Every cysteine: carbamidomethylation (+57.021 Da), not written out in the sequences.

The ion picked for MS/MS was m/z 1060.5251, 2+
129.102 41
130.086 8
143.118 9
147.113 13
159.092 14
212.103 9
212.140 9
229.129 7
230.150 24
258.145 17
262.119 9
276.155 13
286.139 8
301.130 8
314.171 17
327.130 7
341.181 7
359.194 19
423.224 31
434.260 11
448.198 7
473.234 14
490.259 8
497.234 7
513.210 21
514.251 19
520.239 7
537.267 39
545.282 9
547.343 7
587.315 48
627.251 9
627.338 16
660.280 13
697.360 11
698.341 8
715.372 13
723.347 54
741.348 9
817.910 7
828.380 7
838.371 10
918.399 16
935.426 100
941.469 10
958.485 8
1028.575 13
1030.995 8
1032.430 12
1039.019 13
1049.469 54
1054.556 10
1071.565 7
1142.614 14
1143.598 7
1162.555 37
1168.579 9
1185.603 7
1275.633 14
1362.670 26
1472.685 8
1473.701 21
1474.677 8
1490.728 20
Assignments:
147.113  y1 +K
276.155  y2 +E
423.224  y3 +F
537.267  y4 +N
723.347  y5 +W
838.371  y6 +D
935.426  y7 +P
1049.469  y8 +N
1162.555  y9 +I
1275.633  y10 +I
1362.670  y11 +S
1490.728  y12 +Q
230.150  b2 +TK
359.194  b3 +E
473.234  b4 +N
129.102  y1-18
130.086  y1-17
258.145  y2-18
520.239  y4-17
918.399  y7-17
1473.701  y12-17
212.140  b2-18
341.181  b3-18
741.348  b6-17
828.380  b7-17
941.469  b8-17
1054.556  b9-17
212.103  internal-NP
262.119  internal-NF
301.130  internal-WN
327.130  internal-NPD
448.198  internal-WNF
513.210  internal-NPDW
660.280  internal-PDWNF
159.092  W immonium
Candidate peptides:
* TKENR[Deamidated]QSIINPDWNFEK: 99%
PTMs: citrullination on R5
Elemental formula: C93H142N26O31
Calculated mass: 2119.0334 Da
Explained intensity: 69%
Taxon: Homo sapiens
Measured neutral mass: 2119.036 Da
Residues whose order the peaks leave open: T1-K2

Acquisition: Derived from Homo sapiens. Recorded for this sample: clinical group: histologically normal; time: adult; material: retina; extract: basic reversed-phase peptide fractionation; method: basic reversed-phase fractionation, LTQ Orbitrap Elite; fraction: 10. Proteins were digested with trypsin. Fragmentation type: HCD.